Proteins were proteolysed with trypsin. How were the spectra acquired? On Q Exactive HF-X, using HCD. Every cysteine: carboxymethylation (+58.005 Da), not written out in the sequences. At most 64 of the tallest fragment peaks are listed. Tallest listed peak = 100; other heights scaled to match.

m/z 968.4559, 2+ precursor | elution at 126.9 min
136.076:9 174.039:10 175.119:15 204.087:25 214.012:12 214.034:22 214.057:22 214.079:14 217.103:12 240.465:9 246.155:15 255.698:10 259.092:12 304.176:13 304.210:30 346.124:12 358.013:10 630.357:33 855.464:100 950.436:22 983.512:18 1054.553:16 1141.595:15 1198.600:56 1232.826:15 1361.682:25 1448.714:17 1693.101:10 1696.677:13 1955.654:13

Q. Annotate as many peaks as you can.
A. y1 +R (175.119) | y2 +A (246.155) | y6 (630.357) | y8 +PQ (855.464) | y9 +Q (983.512) | y10 +A (1054.553) | y11 +S (1141.595) | y12 +G (1198.600) | y13 +Y (1361.682) | y14 +S (1448.714) | int(EE) (259.092) | int(SEE) (346.124) | immonium Y (136.076)

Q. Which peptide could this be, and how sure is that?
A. ASEEASYGSAQPQPTSVAR [high]

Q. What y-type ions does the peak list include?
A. y1, y2, y6, y8, y9, y10, y11, y12, y13 and y14.